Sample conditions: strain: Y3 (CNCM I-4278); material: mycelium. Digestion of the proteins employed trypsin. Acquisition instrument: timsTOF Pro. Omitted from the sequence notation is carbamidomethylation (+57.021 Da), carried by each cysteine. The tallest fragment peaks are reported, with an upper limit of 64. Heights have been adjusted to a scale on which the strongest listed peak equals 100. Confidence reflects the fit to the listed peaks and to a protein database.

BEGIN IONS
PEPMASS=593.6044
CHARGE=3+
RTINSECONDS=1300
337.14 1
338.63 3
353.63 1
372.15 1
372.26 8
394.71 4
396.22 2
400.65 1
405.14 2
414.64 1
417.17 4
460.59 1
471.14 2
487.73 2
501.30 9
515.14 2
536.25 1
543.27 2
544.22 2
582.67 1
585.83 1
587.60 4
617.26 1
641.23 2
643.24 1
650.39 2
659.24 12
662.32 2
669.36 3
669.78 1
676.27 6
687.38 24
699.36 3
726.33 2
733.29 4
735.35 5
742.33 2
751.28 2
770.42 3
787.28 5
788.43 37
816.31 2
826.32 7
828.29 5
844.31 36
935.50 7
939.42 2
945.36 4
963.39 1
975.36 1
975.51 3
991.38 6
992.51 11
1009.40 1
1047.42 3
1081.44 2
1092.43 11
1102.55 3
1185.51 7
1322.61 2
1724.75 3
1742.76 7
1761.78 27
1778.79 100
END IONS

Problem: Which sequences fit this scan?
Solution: N(+0.98)GHFSDQGFTWEKPK [high]

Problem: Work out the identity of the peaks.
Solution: 372.26 is y3 +KPK | 501.30 is y4 +E | 687.38 is y5 +W | 788.43 is y6 +T | 394.71 is y6^2 | 935.50 is y7 +F | 992.51 is y8 +G | 1322.61 is y11 +SDQ | 735.35 is y12^2 +F | 536.25 is y13^3 +H | 544.22 is b5 | 659.24 is b6 +D | 787.28 is b7 +Q | 844.31 is b8 +G | 991.38 is b9 +F | 1092.43 is b10 +T | 669.36 is y5-H2O | 770.42 is y6-H2O | 1102.55 is y9-H2O | 641.23 is b6-H2O | 826.32 is b8-H2O | 963.39 is a9 | 587.60 is precursor-H2O^3 | 1778.79 is precursor | 417.17 is int TWE